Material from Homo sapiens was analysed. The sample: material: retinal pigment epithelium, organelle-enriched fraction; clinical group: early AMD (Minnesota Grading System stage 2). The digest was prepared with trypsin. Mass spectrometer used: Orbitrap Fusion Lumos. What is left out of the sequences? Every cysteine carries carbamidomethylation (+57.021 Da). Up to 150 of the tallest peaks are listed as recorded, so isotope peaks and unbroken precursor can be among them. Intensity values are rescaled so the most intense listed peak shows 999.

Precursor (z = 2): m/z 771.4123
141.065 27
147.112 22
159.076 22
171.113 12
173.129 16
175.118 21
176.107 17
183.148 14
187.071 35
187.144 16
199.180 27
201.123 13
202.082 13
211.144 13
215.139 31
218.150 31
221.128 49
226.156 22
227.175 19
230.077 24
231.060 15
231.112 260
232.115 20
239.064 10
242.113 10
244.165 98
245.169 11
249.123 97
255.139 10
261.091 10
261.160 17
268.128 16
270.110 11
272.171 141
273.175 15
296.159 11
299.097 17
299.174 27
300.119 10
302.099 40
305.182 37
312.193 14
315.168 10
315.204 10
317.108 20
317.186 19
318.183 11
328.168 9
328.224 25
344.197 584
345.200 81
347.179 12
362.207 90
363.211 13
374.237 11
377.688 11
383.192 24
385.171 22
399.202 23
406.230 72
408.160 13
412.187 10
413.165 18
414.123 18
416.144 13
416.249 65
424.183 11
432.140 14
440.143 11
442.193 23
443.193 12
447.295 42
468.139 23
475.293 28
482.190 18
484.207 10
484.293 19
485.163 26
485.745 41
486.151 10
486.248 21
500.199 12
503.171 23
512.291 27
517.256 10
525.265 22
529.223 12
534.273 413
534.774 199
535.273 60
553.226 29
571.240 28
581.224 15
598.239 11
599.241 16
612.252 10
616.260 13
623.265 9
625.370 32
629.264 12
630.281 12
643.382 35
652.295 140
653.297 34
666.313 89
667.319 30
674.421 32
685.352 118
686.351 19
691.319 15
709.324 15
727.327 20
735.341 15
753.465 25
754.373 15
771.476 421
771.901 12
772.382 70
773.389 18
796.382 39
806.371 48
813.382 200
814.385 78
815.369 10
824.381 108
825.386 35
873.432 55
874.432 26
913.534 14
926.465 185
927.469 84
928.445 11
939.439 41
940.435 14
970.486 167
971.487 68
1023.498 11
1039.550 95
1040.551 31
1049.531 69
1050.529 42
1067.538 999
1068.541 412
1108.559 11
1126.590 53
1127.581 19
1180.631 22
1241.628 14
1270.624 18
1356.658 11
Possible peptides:
1) FTLLPPTSPGDTAPK, high, 99%
Modifications: none | Calculated mass: 1540.8137 Da | Share of listed intensity explained: 58% | Taxon: Homo sapiens
Assigned peaks: 147.112 is y1, 183.148 is LP-28 internal, 187.144 is TL-28 internal, 199.180 is LL-28 internal, 211.144 is LP internal, 215.139 is TL internal, 221.128 is a2, 226.156 is y2-18, 227.175 is LL internal, 231.112 is b2-18, 232.115 is b2-18 M+1, 242.113 is SPG internal, 244.165 is y2, 245.169 is y2 M+1, 249.123 is b2, 270.110 is PGD internal, 296.159 is PPT internal, 315.204 is y3, 328.224 is TLL internal, 344.197 is b3-18, 345.200 is b3-18 M+1, 362.207 is b3, 363.211 is b3 M+1, 377.688 is y8-18^2, 383.192 is PPTS internal, 385.171 is DTAP internal, 416.249 is y4, 442.193 is PGDTA internal, 443.193 is PGDTA internal M+1, 447.295 is a4, 475.293 is b4, 485.745 is y10^2, 486.248 is y10^2 M+1, 525.265 is y11-18^2, 534.273 is y11^2, 534.774 is y11^2 M+1, 535.273 is y11^2 M+2, 685.352 is y7, 686.351 is y7 M+1, 754.373 is y8-18, 873.432 is y9, 874.432 is y9 M+1, 970.486 is y10, 971.487 is y10 M+1, 1049.531 is y11-18, 1050.529 is y11-18 M+1, 1067.538 is y11, 1068.541 is y11 M+1, 1108.559 is b11-18, 1126.590 is b11, 1180.631 is y12